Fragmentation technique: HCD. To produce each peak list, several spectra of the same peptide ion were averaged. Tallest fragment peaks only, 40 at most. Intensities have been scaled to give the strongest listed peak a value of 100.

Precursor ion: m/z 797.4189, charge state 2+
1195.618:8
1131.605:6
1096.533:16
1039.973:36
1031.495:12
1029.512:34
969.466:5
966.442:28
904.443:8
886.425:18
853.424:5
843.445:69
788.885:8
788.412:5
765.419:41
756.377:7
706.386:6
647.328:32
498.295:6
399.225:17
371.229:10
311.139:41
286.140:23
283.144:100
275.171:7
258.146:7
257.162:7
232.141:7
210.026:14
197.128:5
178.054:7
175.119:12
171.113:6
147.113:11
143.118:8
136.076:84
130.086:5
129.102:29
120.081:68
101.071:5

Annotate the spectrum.
147.113 = y1, 275.171 = y2, 706.386 = y7, 853.424 = y8, 1195.618 = y11, 171.113 = b2, 286.140 = b3, 399.225 = b4, 498.295 = b5, 129.102 = y1-H2O, 130.086 = y1-NH3, 257.162 = y2-H2O, 371.229 = y3-NH3, 904.443 = y9-CH4SO, 1131.605 = y11-CH4SO, 143.118 = a2, 258.146 = a3, 765.419 = prec-CH4SO²⁺, 788.412 = prec-H2O²⁺, 101.071 = imm Q, 120.081 = imm F

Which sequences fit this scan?
GIDIVKDM[Oxidation]GGGFLQK
Estimated confidence: secure
Could also be: none

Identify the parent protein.
PTS system mannose-specific EIID component (manZ, P69805), residues 173 to 187.

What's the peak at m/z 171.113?
The ion at m/z 171.113 is b2, corresponding to the first 2 residues (GI), charge 1+.

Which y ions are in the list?
y1, y2, y7, y8 and y11.

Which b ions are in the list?
b2, b3, b4 and b5.